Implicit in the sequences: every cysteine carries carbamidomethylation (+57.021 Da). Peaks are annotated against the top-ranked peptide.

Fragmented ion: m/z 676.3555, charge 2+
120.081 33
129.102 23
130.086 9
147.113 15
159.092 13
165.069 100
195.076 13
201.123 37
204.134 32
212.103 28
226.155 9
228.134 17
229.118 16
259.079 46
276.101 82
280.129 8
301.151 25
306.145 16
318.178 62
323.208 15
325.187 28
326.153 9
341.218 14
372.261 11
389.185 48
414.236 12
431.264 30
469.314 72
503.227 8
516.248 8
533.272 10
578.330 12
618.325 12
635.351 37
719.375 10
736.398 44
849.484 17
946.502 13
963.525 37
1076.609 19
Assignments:
ion	m/z
y1	147.113
y2	204.134
y3	318.178
y4	431.264
y5	578.330
y6	635.351
y7	736.398
y8	849.484
y9	963.525
y10	1076.609
b2	276.101
b3	389.185
b4	503.227
y1-H2O	129.102
y1-NH3	130.086
y3-NH3	301.151
y4-NH3	414.236
y6-NH3	618.325
y7-NH3	719.375
y9-NH3	946.502
b2-CH4SO	212.103
b3-CH4SO	325.187
int IN	228.134
int TGF	306.145
int INL	341.218
immonium F	120.081
Peptide candidates:
1. M(ox)QINLTGFLNGK (confident, 99%)
Modifications: oxidation on M1
Theoretical neutral mass: 1350.6966 Da
Share of listed intensity explained: 65%
Backbone bonds with an ion: 10 of 11
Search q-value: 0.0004
Order taken from the database: M1-Q2

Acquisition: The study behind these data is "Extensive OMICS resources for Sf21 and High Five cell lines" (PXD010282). Species listed for the study: Spodoptera frugiperda and Trichoplusia ni. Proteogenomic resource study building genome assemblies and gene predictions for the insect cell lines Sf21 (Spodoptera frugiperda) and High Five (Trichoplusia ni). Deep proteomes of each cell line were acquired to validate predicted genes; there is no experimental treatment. Conditions of this sample: strain: Sf21; material: cells; extract: tryptic peptides, high pH reversed-phase prefractionated; method: MaxQuant Andromeda peak list, HCD FTMS. Proteolytic enzyme: trypsin. Processing: isotope clusters collapsed and converted to charge 1; other peaks left as measured.